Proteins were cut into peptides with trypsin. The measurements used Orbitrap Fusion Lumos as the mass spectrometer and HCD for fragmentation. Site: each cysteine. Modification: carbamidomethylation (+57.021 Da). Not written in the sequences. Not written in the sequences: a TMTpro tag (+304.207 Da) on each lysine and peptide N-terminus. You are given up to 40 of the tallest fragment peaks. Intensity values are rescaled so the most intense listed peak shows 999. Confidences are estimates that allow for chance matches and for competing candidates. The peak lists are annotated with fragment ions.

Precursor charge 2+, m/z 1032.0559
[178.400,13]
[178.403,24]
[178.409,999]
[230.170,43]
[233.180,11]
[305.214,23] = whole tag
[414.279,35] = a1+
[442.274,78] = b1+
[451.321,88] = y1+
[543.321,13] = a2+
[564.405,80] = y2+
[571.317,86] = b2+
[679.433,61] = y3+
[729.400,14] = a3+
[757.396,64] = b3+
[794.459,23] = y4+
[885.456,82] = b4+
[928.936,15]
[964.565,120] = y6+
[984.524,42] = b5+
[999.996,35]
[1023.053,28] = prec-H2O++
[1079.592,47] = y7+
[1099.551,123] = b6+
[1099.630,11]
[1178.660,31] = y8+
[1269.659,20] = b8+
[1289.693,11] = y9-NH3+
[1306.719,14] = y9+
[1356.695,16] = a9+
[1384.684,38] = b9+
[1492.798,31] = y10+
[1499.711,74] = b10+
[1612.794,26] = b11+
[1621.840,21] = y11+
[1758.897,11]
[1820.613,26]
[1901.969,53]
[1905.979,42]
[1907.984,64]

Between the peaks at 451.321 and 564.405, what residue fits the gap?
With a residue mass of 113.084, leucine or isoleucine (L/I) matches the gap of 113.084.

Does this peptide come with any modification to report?
Yes. To report: deamidation on N6.

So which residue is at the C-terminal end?
Lysine, i.e. K.

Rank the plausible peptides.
{"HEWQVN[+0.9840]GLDDIK": "confident"}